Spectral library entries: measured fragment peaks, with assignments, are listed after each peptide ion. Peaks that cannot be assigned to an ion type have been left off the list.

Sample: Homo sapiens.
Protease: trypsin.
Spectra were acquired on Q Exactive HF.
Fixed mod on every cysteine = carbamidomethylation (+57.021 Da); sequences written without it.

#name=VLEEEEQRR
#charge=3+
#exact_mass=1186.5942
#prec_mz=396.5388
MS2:
(158.092,7%) <y1-NH3> / (175.119,93%) <y1> / (185.165,100%) <a2> / (213.160,8%) <b2> / (215.139,33%) <internal LE-CO> / (231.097,8%) <internal EE-CO> / (241.082,23%) <internal EE-H2O> / (243.134,9%) <internal LE>
(259.092,10%) <internal EE> / (294.664,7%) <y4++> / (314.194,8%) <y2-NH3> / (359.187,10%) <y5++> / (423.706,28%) <y6++> / (442.248,8%) <y3-NH3> / (479.225,8%) <y7-H2O++> / (479.720,10%) <y7-NH3++>
(488.228,65%) <y7++> / (544.768,74%) <y8++> / (571.298,10%) <y4-NH3> / (700.332,29%) <y5-NH3> / (829.370,10%) <y6-NH3>
$$$$
Confidence: 0.99

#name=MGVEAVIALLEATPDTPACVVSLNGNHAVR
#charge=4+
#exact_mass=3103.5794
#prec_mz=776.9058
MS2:
(173.092,14%) <internal AT> / (175.119,32%) <y1> / (189.069,31%) <b2> / (201.123,16%) <internal SL> / (213.087,34%) <internal PD> / (243.135,33%) <internal LE> / (274.188,11%) <y2> / (288.138,16%) <b3>
(298.212,15%) <internal IAL> / (314.134,35%) <internal TPD> / (329.128,23%) <internal PAC> / (345.223,14%) <y3> / (428.196,18%) <internal PACV> / (488.218,15%) <b5> / (527.266,19%) <internal PACVV> / (587.290,28%) <b6>
(653.345,25%) <y6> / (700.366,24%) <b7> / (747.387,24%) <y14++> / (767.389,49%) <y7> / (771.407,61%) <b8> / (880.470,25%) <y8> / (884.491,50%) <b9> / (903.946,29%) <y17++>
(950.478,11%) <y9-NH3> / (967.505,100%) <y9> / (1066.577,72%) <y10> / (1165.656,31%) <y11> / (1325.673,28%) <y12> / (1493.764,59%) <y14>
$$$$
Confidence: 0.99

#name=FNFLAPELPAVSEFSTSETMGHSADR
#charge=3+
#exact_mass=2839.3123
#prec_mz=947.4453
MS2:
(169.096,23%) <internal AP> / (175.118,12%) <y1> / (199.107,13%) <internal PE-CO> / (227.102,58%) <internal PE> / (233.164,10%) <internal FL-CO> / (234.123,13%) <a2> / (245.092,10%) <b2-NH3> / (261.159,11%) <internal FL>
(262.118,100%) <b2> / (268.164,11%) <internal PAV> / (298.139,13%) <internal APE> / (340.186,35%) <internal PEL> / (375.201,16%) <internal NFL> / (409.186,51%) <b3> / (411.222,10%) <internal LAPE> / (446.237,14%) <internal NFLA>
(448.214,12%) <y4> / (508.275,6%) <internal PELPA> / (607.342,11%) <internal PELPAV> / (642.290,15%) <y6> / (773.330,6%) <y7> / (874.373,12%) <y8> / (1090.450,10%) <y10> / (1191.495,13%) <y11>
(1278.536,21%) <y12> / (1425.616,24%) <y13> / (1554.629,12%) <y14> / (1641.661,32%) <y15> / (1740.717,6%) <y16> / (1741.720,10%) <y16 M+1> / (1908.839,33%) <y18>
$$$$
Confidence: 0.99

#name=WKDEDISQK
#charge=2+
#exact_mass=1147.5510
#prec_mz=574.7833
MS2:
(147.113,19%) <y1> / (159.092,87%) <imm(W)> / (201.122,7%) <internal IS> / (216.098,5%) <internal SQ> / (257.160,5%) <y2-H2O> / (258.144,18%) <y2-NH3> / (275.171,13%) <y2> / (298.154,56%) <b2-NH3>
(360.103,18%) <internal DED> / (362.203,42%) <y3> / (445.190,5%) <internal EDIS> / (475.286,30%) <y4> / (590.315,16%) <y5> / (719.352,19%) <y6> / (816.370,7%) <y7-H2O> / (817.362,5%) <y7-NH3>
(834.383,100%) <y7> / (962.477,30%) <y8>
$$$$
Confidence: 0.99